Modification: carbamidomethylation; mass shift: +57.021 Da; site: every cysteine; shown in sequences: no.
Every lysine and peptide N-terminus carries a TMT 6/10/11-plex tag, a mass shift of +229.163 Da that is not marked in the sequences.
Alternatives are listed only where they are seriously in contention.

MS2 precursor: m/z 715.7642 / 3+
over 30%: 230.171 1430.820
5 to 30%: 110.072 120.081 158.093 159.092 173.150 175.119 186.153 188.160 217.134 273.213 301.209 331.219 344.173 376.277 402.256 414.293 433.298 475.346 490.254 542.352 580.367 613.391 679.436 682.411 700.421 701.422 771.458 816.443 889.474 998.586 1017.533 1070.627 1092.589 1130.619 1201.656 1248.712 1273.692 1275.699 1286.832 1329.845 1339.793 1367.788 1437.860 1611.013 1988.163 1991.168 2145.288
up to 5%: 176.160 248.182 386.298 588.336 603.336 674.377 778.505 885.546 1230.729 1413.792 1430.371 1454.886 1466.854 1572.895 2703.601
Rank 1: TAWLDGKHVVFGK
Match confidence: 99%
PTMs: only the fixed ones
Elemental formula: C93[13C]12H164N21[15N]3O23
Intensity explained: 33%
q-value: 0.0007
Source protein: Peptidyl-prolyl cis-trans isomerase B (PPIB, P23284)
Location: 159-171
Precursor neutral mass: 2144.271 Da
Order not fixed by the main ion series: G6-K7
Interpreted peaks:
* 110.07 = imm(H)
* 120.08 = imm(F)
* 159.09 = imm(W)
* 230.17 = tag ion
* 331.22 = b(1)
* 376.28 = y(1)
* 402.26 = b(2)
* 433.30 = y(2)
* 580.37 = y(3)
* 588.34 = b(3)
* 679.44 = y(4)
* 701.42 = b(4)
* 778.51 = y(5)
* 816.44 = b(5)
* 1230.73 = b(7)
* 1329.85 = y(8)
* 1339.79 = a(8)
* 1367.79 = b(8)
* 1466.85 = b(9)
* 2145.29 = parent

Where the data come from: The sample comes from Homo sapiens. Experimental condition: strain: iPSC line with NKX2-1 GFP and SFTPC tdTomato reporters; material: iPSC-derived alveolar epithelial type 2 cells; genotype: doxycycline-inducible KRAS G12D in AAVS1; extract: whole proteome; tmt mix: doxycycline vs vehicle. The enzyme used for digestion was trypsin. The mass spectrometer used for acquisition was Q Exactive HF-X. Where isotope peaks gave a fragment's charge, it was converted to its singly charged m/z.